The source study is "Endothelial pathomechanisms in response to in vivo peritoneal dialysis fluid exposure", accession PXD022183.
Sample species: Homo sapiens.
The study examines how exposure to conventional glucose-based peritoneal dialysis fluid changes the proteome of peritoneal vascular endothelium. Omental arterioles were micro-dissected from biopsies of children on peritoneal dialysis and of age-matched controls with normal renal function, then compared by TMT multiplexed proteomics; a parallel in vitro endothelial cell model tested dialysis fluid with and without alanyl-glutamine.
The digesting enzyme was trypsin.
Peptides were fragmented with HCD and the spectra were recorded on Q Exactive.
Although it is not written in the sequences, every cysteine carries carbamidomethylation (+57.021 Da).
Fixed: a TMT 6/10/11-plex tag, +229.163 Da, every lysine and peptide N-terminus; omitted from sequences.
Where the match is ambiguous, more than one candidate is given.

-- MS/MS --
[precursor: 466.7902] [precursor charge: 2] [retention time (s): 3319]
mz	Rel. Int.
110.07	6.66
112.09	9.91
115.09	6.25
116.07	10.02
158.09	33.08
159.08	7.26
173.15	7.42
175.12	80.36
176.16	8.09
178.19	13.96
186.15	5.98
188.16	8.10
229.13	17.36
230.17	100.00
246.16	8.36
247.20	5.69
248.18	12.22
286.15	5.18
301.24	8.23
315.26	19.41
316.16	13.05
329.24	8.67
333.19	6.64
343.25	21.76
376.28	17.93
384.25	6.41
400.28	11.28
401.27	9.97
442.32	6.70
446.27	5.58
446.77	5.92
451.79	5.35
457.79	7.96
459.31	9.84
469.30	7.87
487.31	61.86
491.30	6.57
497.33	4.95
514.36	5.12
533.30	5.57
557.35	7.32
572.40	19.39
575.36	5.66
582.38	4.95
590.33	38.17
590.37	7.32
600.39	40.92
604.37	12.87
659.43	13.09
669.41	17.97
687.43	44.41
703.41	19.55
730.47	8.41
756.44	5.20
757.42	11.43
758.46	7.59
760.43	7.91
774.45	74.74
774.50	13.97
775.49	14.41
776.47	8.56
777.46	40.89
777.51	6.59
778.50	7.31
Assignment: LGSLSAR (0.98)
Formula: C37[13C]4H74N11[15N]O12 | Error: +0.5 ppm | Intensity explained: 60% | Bond coverage: 6 of 6
Marked peaks: [(112.09, "imm R-NH3"), (158.09, "y1-NH3"), (159.08, "int SA"), (175.12, "y1"), (229.13, "y2-NH3"), (230.17, "whole tag"), (246.16, "y2"), (315.26, "a1"), (316.16, "y3-NH3"), (333.19, "y3"), (343.25, "b1"), (400.28, "b2"), (446.27, "y4"), (457.79, "p-H2O++"), (459.31, "a3"), (469.30, "b3-H2O"), (487.31, "b3"), (533.30, "y5"), (572.40, "a4"), (582.38, "b4-H2O"), (590.33, "y6"), (600.39, "b4"), (659.43, "a5"), (669.41, "b5-H2O"), (687.43, "b5"), (730.47, "a6"), (758.46, "b6")]